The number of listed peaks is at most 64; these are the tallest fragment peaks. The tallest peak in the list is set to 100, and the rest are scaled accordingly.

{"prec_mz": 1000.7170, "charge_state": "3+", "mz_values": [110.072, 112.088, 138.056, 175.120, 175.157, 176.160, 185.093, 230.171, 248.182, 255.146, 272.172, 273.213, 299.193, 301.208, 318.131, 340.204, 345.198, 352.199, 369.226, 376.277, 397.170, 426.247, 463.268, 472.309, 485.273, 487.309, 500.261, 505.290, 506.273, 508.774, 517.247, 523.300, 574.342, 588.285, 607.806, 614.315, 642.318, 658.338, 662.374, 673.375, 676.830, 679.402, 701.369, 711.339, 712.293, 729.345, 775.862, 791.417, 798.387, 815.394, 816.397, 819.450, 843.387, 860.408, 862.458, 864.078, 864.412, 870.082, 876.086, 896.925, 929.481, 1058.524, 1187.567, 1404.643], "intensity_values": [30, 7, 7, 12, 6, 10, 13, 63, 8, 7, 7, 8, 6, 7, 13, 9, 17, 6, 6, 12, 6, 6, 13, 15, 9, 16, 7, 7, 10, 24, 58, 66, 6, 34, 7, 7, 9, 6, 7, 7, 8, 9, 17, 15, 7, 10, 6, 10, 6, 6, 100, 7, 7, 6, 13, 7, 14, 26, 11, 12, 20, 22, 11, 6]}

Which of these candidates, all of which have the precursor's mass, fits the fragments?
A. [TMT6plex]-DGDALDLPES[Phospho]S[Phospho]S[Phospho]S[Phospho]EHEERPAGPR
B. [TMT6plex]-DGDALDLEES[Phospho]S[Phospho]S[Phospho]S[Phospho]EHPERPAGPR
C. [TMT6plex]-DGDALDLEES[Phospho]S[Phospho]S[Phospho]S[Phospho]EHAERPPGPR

C, that is, [TMT6plex]-DGDALDLEES[Phospho]S[Phospho]S[Phospho]S[Phospho]EHAERPPGPR. Count of matched b and y ions: 8 for A, 11 for B and 15 for C.

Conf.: near certain, 99%
Peak annotations:
816.40 b6
523.30 y5
230.17 cleaved tag
517.25 b3
588.29 b4
110.07 immonium H
508.77 y9²⁺
1058.52 b8
929.48 b7
701.37 b5
345.20 b1
862.46 y8-NH3
175.12 y1
1187.57 b9
506.27 y5-NH3
791.42 y7-NH3
340.20 y6²⁺
679.40 y6
673.38 a5
255.15 y2-NH3
607.81 y11-H3PO4²⁺
662.37 y6-NH3
272.17 y2
112.09 immonium R-NH3
500.26 y9-NH3²⁺
426.25 y4
798.39 b6-H2O